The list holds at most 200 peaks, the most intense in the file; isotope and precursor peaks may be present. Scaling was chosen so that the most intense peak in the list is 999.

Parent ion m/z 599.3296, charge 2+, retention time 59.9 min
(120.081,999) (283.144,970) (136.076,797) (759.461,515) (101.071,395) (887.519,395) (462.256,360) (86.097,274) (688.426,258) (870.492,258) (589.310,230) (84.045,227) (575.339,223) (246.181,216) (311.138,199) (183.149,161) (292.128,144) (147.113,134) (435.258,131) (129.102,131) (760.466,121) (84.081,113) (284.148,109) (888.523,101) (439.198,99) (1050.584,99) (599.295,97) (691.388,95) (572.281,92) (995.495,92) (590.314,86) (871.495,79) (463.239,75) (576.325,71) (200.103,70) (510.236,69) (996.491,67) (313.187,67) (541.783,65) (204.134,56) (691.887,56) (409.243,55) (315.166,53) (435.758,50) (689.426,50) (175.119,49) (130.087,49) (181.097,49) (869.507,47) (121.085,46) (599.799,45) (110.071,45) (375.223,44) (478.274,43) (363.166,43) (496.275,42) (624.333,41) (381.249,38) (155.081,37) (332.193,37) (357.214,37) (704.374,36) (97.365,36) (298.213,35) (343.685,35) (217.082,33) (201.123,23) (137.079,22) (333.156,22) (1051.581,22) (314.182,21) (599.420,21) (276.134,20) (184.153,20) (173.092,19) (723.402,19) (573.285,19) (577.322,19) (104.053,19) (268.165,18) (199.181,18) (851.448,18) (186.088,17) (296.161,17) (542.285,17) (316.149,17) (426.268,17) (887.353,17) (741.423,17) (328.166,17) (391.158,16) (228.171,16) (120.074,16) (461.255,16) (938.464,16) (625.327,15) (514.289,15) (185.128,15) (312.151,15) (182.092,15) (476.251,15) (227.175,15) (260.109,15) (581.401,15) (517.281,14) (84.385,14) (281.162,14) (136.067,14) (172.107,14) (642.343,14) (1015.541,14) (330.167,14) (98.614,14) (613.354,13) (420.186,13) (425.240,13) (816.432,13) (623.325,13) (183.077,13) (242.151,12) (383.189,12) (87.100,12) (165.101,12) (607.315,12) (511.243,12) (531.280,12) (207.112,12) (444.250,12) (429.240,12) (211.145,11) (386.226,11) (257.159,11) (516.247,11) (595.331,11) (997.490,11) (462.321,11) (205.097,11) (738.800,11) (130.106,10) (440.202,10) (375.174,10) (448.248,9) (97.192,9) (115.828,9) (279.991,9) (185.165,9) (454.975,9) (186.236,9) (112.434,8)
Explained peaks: 147.113 y1, 246.181 y2, 375.223 y3, 462.256 y4, 575.339 y5, 688.426 y6, 759.461 y7, 887.519 y8, 1050.584 y9, 311.138 b2, 439.198 b3, 510.236 b4, 129.102 y1-H2O, 130.087 y1-NH3, 228.171 y2-H2O, 357.214 y3-H2O, 444.250 y4-H2O, 869.507 y8-H2O, 870.492 y8-NH3, 435.258 y8-H2O²⁺, 517.281 y9-NH3²⁺, 283.144 a2, 172.107 internal-QA-CO, 185.128 internal-AL, 199.181 internal-LI-CO, 200.103 internal-QA, 201.123 internal-IS, 217.082 internal-SE, 227.175 internal-LI, 292.128 internal-YQ, 298.213 internal-ALI, 313.187 internal-QAL, 316.149 internal-SEV, 330.167 internal-ISE, 363.166 internal-YQA, 426.268 internal-QALI, 476.251 internal-YQAL, 84.045 immonium E-H2O, 84.081 immonium K-NH3, 86.097 immonium L/I, 101.071 immonium Q, 120.081 immonium F, 136.076 immonium Y, 87.100 immonium L/I+i, 121.085 immonium F+i, 130.106 y1-H2O+i, 137.079 immonium Y+i, 284.148 a2+i, 435.758 y8-H2O²⁺+i, 440.202 b3+i, 511.243 b4+i, 689.426 y6+i, 760.466 y7+i, 871.495 y8-NH3+i, 888.523 y8+i, 1051.581 y9+i
Rank 1: FYQALISEVK, probability 0.99
Modified residues: none | Molecular formula: C57H88N12O16 | Calculated mass: 1196.6441 Da | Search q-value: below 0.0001 | Protein's organism: Paracoccus denitrificans | Precursor neutral mass: 1196.645 Da | Order taken from the database: none

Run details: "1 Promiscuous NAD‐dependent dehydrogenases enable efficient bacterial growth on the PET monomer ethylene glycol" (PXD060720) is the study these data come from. The sample material stems from Paracoccus denitrificans SD1. Experimental condition: material: cells. For digestion, trypsin was used. Precursors were fragmented using HCD; instrument: Orbitrap Exploris 480.